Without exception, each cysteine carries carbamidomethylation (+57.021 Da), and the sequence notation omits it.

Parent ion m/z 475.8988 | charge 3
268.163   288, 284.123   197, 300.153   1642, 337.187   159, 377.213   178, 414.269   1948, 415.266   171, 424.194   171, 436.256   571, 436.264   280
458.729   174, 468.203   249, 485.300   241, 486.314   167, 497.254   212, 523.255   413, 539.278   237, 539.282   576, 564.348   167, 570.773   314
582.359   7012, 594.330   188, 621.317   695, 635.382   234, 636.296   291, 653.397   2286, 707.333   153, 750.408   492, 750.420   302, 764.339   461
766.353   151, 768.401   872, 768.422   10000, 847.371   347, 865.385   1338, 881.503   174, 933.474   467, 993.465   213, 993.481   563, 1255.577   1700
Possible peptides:
  GIDFKTEEETTR | probable, 90%
Calculated monoisotopic mass: 1424.6783 Da
Precursor error: -2.6 ppm
Matched intensity: 14%
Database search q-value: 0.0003
From protein: Elongation factor G (fusA, Q9A3K4)
Location: 290-301
Observed mass: 1424.675 Da
Order not fixed by the main ion series: G1-I2, T10-R12
Assigned peaks: [(377.213, "y3"), (424.194, "y7-H2O²⁺"), (570.773, "y9²⁺"), (764.339, "y6"), (847.371, "y7-H2O"), (865.385, "y7"), (993.481, "y8"), (1255.577, "y10")]

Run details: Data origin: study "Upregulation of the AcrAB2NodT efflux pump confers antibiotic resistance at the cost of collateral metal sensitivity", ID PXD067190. Species sampled: Caulobacter vibrioides. Exponential cultures treated 1 h with 190 µM CuSO4, fixed in paraformaldehyde, lysed by cell disruption with SDS; FASP digestion; nanoElute C18 nano-LC on timsTOF Pro with PASEF acquisition. The peptides come from proteins digested with trypsin. The mass spectrometer used for acquisition was timsTOF Pro.